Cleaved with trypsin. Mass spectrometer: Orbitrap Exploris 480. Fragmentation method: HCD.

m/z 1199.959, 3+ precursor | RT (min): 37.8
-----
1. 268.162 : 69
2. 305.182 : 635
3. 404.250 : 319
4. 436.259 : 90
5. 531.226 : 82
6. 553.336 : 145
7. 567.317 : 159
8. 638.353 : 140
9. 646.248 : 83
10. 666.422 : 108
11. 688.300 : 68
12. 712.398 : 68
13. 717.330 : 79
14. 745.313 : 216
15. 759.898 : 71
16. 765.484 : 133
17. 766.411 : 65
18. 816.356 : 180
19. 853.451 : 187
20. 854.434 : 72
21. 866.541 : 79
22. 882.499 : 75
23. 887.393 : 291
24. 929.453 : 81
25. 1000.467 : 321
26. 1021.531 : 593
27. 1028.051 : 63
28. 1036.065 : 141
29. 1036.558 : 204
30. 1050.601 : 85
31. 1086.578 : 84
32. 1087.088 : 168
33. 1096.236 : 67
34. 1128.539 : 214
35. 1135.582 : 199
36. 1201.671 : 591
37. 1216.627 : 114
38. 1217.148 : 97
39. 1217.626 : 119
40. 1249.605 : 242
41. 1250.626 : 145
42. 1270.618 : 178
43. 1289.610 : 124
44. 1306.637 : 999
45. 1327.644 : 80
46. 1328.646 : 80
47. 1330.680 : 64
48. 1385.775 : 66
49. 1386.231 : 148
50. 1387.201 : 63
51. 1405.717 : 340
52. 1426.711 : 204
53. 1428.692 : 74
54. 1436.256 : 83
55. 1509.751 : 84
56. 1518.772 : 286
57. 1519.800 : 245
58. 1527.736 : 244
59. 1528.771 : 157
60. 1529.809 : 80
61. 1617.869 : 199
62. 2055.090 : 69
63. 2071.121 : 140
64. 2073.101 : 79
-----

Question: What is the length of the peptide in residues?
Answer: 37 residues long.

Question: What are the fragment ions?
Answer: y3 at 305.182, y4 at 404.250, b5 at 531.226, internal PGLSVV at 553.336, y5 at 567.317, y6 at 638.353, b6 at 646.248, b7 at 745.313, y15^2 at 759.898, y7 at 766.411, b8 at 816.356, y8 at 853.451, b9 at 887.393, b10 at 1000.467, y10 at 1021.531, y21^2 at 1036.065, y21^2 isotope at 1036.558, y22^2 at 1086.578, y22^2 isotope at 1087.088, b11 at 1128.539, y11 at 1135.582, y12 at 1249.605, b13 at 1270.618, y13-17 at 1289.610, y13 at 1306.637, b14 at 1327.644, b14 isotope at 1328.646, y14 at 1405.717, b15 at 1426.711, b16-18 at 1509.751, y15 at 1518.772, b16 at 1527.736, y16 at 1617.869, y21 at 2071.121

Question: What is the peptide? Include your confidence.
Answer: {"AEMAQDVAALQAAGVTPGLSVVLVGNNPASQAYVASK": "99%"}

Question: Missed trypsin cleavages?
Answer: Missed sites: 0.

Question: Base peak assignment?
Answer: For m/z 1306.637, the assignment is y13: the last 13 residues (GNNPASQAYVASK), charge 1+.